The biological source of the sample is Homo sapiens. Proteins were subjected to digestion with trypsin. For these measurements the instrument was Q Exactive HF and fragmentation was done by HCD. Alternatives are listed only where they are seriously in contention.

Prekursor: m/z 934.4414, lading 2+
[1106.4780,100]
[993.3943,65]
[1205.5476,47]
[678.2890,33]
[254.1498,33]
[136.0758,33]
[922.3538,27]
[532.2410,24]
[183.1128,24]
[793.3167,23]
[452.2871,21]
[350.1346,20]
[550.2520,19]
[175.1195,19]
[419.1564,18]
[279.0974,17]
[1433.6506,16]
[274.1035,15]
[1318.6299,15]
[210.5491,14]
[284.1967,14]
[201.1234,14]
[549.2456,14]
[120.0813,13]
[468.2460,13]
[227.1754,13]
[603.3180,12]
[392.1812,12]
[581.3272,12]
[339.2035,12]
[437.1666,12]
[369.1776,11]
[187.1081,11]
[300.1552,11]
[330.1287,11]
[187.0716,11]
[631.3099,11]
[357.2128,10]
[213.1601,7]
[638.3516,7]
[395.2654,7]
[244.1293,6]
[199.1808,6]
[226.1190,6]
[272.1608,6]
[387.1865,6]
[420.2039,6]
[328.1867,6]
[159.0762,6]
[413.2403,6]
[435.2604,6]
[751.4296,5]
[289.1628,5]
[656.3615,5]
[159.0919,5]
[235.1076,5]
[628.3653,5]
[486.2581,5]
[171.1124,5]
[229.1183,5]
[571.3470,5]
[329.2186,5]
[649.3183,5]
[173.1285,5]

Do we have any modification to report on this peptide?
No.

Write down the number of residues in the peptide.
A total of 16 residues.

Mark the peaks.
175.12: y1; 289.16: y2; 420.20: y3; 549.25: y4; 678.29: y5; 793.32: y6; 922.35: y7; 993.39: y8; 1106.48: y9; 1205.55: y10; 1318.63: y11; 1433.65: y12; 201.12: b2; 272.16: b3; 550.25: b5; 183.11: b2-H2O; 254.15: b3-H2O; 532.24: b5-H2O; 173.13: a2; 159.08: SA internal; 213.16: LV internal; 229.12: DL internal; 235.11: AY internal; 279.10: YD internal; 284.20: VLA internal; 328.19: DLV internal; 350.13: AYD internal; 392.18: YDL internal; 413.24: VLAE internal; 437.17: SAYD internal; 136.08: imm. Y

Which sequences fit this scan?
LSAYDLVLAEDEEMNR (near certain, 99%)

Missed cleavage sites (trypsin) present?
None were missed.

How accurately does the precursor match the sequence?
The m/z should be 934.4407 in theory, so the error is +0.7 ppm.

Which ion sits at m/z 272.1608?
What appears at m/z 272.1608 is b3, namely the first 3 residues (LSA), charge 1+.